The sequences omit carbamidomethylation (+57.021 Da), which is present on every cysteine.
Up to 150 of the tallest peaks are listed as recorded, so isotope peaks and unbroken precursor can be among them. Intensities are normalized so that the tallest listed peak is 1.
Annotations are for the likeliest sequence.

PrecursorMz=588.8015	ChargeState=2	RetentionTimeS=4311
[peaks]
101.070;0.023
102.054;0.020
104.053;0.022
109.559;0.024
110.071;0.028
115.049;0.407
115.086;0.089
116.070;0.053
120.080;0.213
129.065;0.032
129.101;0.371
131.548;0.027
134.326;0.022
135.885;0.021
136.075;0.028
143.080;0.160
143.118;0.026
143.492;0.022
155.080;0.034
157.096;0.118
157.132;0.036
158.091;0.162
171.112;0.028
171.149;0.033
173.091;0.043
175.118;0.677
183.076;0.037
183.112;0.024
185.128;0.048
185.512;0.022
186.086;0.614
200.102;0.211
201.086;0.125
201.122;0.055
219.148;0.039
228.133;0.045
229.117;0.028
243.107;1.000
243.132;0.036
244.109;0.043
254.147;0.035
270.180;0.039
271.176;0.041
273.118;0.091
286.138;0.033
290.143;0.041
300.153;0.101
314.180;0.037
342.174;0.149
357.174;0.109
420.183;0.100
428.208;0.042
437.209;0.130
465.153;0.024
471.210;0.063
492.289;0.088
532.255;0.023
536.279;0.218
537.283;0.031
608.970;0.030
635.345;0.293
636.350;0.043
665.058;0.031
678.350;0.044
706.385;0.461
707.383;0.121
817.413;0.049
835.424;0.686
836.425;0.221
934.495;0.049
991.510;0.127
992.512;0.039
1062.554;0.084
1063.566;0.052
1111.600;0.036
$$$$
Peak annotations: {"101.070": "internal-AG-CO", "102.054": "imm(E)", "115.049": "b1", "120.080": "imm(F)", "129.065": "internal-AG", "129.101": "internal-GV-CO", "143.118": "internal-AV-CO", "157.096": "internal-GV", "158.091": "a2", "171.112": "internal-AV", "173.091": "internal-EA-CO", "175.118": "y1", "183.076": "internal-EA-H2O", "186.086": "b2", "201.086": "internal-EA", "201.122": "internal-VE-CO", "228.133": "internal-AGV", "229.117": "internal-VE", "243.107": "b3", "244.109": "b3+i", "270.180": "internal-AVV", "273.118": "y2-NH3", "286.138": "internal-GVE", "290.143": "y2", "300.153": "internal-VEA", "314.180": "a4", "342.174": "b4", "357.174": "internal-AGVE", "420.183": "y3-NH3", "437.209": "y3", "471.210": "b5", "536.279": "y4", "537.283": "y4+i", "635.345": "y5", "636.350": "y5+i", "706.385": "y6", "707.383": "y6+i", "817.413": "y7-H2O", "835.424": "y7", "836.425": "y7+i", "934.495": "y8", "991.510": "y9", "992.512": "y9+i", "1062.554": "y10", "1063.566": "y10+i"}
Ranked matches: {"(+43.01)-AAGVEAVVFDR": "90%"}
Modified residues: carbamylation on the N-terminus
Share of listed intensity explained: 84%
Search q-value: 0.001
Protein match: Large ribosomal subunit protein uL18 (rplR, P46788)
Species: Streptomyces coelicolor
Neutral mass: 1175.588 Da
Stretches of unproven order: none

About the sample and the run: The sample is from Streptomyces coelicolor A3(2). The study tests whether the antibiotic-responsive transcription factor WblC (WhiB7) changes the protein composition of ribosomes during tetracycline stress in Streptomyces coelicolor. 70S ribosome fractions from untreated wild type, tetracycline-treated wild type and tetracycline-treated ΔwblC cells were compared by label-free quantitative proteomics. Conditions of this sample: strain: A3(2); material: 70S ribosome fraction; genotype: wild type; treatment: untreated. Proteins were proteolysed with trypsin. Recorded with HCD fragmentation (instrument: Q Exactive).